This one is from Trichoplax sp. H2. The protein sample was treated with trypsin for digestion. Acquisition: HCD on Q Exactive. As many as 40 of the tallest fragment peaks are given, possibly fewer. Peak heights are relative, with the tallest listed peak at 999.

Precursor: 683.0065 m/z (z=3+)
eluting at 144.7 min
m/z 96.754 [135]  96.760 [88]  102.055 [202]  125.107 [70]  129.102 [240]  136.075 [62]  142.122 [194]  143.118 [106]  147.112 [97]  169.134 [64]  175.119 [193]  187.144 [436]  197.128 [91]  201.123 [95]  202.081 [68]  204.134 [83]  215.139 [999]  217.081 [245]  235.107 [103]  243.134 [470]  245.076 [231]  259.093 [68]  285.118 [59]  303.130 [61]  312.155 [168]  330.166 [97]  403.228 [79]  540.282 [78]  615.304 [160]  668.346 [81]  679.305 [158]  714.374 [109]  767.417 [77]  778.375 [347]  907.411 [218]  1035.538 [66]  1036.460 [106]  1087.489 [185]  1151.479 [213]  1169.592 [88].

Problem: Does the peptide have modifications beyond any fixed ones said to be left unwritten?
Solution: The answer is no.

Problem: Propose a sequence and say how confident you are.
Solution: LESNTYAVTDSVVQHAQGK
Estimated probability: 99%
Other possibilities: nothing close

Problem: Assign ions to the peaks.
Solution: imm. E 102.055, y_1-H2O 129.102, imm. Y 136.075, y_1 147.112, y_2 204.134, a_2 215.139, b_2 243.134, int. SNT-H2O 285.118, int. SNT 303.130, b_3-H2O 312.155, b_3 330.166, y_4 403.228, y_5 540.282, y_6 668.346, y_7 767.417, y_11 1169.592

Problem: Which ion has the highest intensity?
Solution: m/z 215.139 corresponds to a_2, i.e. the first 2 residues (LE), charge 1+, minus CO.